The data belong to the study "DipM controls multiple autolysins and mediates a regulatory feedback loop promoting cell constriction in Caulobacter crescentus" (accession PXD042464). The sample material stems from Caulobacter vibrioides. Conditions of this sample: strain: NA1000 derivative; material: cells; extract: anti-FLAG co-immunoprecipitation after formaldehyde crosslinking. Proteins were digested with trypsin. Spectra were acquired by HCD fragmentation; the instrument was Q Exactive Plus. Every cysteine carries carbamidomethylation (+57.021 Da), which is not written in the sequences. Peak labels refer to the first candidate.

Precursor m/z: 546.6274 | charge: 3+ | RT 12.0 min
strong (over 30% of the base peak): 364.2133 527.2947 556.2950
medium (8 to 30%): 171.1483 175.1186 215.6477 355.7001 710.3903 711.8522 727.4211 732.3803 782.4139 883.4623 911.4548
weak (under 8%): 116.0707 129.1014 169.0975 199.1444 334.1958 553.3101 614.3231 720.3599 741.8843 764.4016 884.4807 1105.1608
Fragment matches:
y6++: 364.2133
y10++: 556.2950
b5: 527.2947
y1: 175.1186
a2: 171.1483
b9: 911.4548
y3++: 215.6477
y6-NH3++: 355.7001
y6-NH3: 710.3903
y6: 727.4211
b14++: 732.3803
b8: 782.4139
y13-NH3++: 711.8522
a9: 883.4623
b8-H2O: 764.4016
int(PAEVR): 553.3101
b2: 199.1444
int(PA): 169.0975
Suggested sequence: VVGRDPASEPAEVRR
Probability: 90%
Molecular formula: C68H116N24O23; Calculated monoisotopic mass: 1636.8645 Da; Explained intensity: 93%; Backbone bonds with an ion: 6 of 14; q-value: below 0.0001; Source protein: ABC transporter, ATP-binding protein (CCNA_01586, A0A0H3C8C0); Residues: 65-79; Observed mass: 1636.860 Da; Order not fixed by the main ion series: G3-D5, P6-S8, P10-E12, V13-R14